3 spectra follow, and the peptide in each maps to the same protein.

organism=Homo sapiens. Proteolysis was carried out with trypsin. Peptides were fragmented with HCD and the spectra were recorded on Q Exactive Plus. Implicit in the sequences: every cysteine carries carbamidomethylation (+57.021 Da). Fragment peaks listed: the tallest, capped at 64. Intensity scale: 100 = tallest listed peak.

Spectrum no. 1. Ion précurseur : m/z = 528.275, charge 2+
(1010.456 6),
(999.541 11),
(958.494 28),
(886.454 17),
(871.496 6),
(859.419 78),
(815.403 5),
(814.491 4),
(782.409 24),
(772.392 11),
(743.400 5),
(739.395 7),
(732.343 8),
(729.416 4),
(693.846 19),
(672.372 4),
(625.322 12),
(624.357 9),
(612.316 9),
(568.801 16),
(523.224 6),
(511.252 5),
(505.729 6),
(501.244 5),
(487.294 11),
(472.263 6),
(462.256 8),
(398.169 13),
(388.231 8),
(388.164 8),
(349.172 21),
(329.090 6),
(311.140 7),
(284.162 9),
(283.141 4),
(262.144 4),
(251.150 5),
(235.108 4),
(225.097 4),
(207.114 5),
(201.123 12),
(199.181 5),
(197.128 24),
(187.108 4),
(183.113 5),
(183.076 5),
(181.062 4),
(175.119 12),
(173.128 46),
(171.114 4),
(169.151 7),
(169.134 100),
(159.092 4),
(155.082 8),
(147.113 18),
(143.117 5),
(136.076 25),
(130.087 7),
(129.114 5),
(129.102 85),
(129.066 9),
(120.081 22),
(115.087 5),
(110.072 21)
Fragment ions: y(1) +K at 147.113, y(2) +D at 262.144, y(3) +S at 349.172, y(4) +I at 462.256, y(5) +Y at 625.322, y(6) +F at 772.392, y(7) +S at 859.419, y(8) +V at 958.494, b(2) +PV at 197.128, b(3) +S at 284.162, y(1)-H2O at 129.102, y(1)-NH3 at 130.087, a(2) at 169.134, int(IS-CO) at 173.128, int(IS-H2O) at 183.113, int(VS) at 187.108, int(IS) at 201.123, int(SF-CO) at 207.114, int(SF) at 235.108, int(FY) at 311.140, Imm-F at 120.081, Imm-Y at 136.076
First choice: PVSFYISDK
Assignment confidence: secure

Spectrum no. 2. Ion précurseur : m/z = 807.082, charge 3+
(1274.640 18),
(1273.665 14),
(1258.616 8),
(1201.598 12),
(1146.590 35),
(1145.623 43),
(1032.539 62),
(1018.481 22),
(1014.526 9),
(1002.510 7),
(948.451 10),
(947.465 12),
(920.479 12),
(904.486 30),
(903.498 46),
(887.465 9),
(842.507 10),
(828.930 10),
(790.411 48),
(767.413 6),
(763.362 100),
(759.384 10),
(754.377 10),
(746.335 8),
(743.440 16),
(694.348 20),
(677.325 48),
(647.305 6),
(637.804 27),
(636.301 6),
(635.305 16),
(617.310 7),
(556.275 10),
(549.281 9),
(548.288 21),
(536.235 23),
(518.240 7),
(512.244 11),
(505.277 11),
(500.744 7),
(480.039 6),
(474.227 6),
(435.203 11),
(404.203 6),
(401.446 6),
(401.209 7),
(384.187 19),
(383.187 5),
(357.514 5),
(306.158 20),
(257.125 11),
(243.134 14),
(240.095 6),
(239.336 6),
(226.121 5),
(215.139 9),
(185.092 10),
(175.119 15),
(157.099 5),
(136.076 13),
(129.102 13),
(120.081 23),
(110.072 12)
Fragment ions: y(1) +R at 175.119, y(2) +M at 306.158, y(3) +E at 435.203, y(4) +L at 548.288, y(5) +E at 677.325, y(6) +L at 790.411, y(7) +L at 903.498, y(8) +E at 1032.539, y(9) +L at 1145.623, y(10) +Q at 1273.665, y(14) 2+ at 828.930, b(5) at 536.235, b(6) +V at 635.305, b(7) +Q at 763.362, b(10) +PSA at 1018.481, y(8)-H2O at 1014.526, b(7)-NH3 at 746.335, int(PS-CO) at 157.099, int(PS) at 185.092, int(LE-CO) at 215.139, int(LE) at 243.134, int(QQ) at 257.125, int(QPSA) at 384.187, int(PSAQQ) at 512.244
First choice: PPPEDVQPSAQQLELLELEMR
Assignment confidence: probable

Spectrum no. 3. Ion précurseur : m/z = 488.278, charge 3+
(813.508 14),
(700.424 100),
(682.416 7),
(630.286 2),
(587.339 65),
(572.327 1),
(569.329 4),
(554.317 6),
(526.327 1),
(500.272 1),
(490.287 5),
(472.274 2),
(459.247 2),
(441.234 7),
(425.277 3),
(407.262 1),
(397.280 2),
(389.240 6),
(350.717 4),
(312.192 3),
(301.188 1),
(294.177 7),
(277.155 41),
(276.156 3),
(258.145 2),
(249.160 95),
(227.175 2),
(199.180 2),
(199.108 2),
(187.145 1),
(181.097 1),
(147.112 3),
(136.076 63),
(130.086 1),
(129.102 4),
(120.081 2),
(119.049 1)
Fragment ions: y(1) +K at 147.112, y(2) +E at 276.156, y(3) +L at 389.240, y(4) +T at 490.287, y(5) +P at 587.339, y(5) 2+ at 294.177, y(6) +L at 700.424, y(6) 2+ at 350.717, y(7) +I at 813.508, y(7) 2+ at 407.262, y(1)-H2O at 129.102, y(1)-NH3 at 130.086, y(2)-H2O at 258.145, y(4)-H2O at 472.274, y(5)-H2O at 569.329, y(6)-H2O at 682.416, int(PT-H2O) at 181.097, int(PT) at 199.108, int(IL-CO) at 199.180, int(IL) at 227.175, int(YI-CO) at 249.160, int(YI) at 277.155, int(LPT) at 312.192, int(ILPT) at 425.277, int(PTLE) at 441.234, Imm-Y at 136.076
First choice: QETKYILPTLEK
Assignment confidence: secure

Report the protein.
Caspase activity and apoptosis inhibitor 1 (CAAP1, Q9H8G2).

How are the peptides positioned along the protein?
QETKYILPTLEK (101-112), PVSFYISDK (135-143), PPPEDVQPSAQQLELLELEMR (324-344).

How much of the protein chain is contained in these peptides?
Of 361 residues, they cover 42 (12%).